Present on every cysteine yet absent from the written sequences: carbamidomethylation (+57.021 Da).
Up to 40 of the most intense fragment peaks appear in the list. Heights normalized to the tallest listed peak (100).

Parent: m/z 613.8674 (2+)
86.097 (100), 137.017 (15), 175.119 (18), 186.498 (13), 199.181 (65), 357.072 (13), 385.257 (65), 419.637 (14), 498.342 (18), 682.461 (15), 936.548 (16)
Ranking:
- LIGNM[Oxidation]ALLPIR, probability 80%
Interpreted peaks:
86.097 100 L/I immonium
137.017 15 unassigned
175.119 18 y1
186.498 13 unassigned
199.181 65 a2
357.072 13 unassigned
385.257 65 y3
419.637 14 unassigned
498.342 18 y4
682.461 15 y6
936.548 16 unassigned

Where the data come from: Sampled organism(s): Rattus norvegicus. Proteins were proteolysed with trypsin. For these measurements the instrument was Q Exactive Plus.